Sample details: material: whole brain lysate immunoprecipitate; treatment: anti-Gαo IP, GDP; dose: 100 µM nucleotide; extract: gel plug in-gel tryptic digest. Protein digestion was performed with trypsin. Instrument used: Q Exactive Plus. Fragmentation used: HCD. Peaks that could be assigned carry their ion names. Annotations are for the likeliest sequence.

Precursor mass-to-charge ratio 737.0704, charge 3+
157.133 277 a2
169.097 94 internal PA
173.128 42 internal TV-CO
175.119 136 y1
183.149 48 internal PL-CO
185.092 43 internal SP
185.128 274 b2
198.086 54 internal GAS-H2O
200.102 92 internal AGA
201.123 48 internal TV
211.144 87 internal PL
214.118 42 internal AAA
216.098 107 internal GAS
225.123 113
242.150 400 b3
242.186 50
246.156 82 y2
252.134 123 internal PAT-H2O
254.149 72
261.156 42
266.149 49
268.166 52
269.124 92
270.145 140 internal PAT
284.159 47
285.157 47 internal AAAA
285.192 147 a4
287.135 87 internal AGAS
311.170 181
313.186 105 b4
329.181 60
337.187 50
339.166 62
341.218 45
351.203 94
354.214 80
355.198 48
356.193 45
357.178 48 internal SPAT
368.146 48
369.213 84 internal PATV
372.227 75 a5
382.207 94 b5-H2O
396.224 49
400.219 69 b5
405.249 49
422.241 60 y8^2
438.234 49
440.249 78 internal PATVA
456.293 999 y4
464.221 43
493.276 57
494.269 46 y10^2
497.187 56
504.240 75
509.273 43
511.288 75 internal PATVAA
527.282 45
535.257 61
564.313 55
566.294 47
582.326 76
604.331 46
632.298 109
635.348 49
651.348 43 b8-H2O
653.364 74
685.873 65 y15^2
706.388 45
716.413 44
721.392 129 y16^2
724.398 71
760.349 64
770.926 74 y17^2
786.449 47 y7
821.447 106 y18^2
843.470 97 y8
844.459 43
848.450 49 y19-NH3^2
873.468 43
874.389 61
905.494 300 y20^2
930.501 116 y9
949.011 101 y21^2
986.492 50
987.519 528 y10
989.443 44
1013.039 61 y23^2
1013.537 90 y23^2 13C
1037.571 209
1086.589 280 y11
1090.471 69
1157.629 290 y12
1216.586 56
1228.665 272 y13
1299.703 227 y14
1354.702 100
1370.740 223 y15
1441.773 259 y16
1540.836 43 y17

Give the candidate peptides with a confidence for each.
#1 LAGASPATVAAAAAVGSGSKDPLAR (confidence 99%)

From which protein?
Protein flightless-1 homolog (Flii, Q9JJ28), residues 402 to 426.

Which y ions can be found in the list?
y1, y2, y4, y7, y8, y9, y10, y11, y12, y13, y14, y15, y16, y17, y18, y20, y21 and y23.

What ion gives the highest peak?
At m/z 456.293: y4, corresponding to the last 4 residues (PLAR), charge 1+.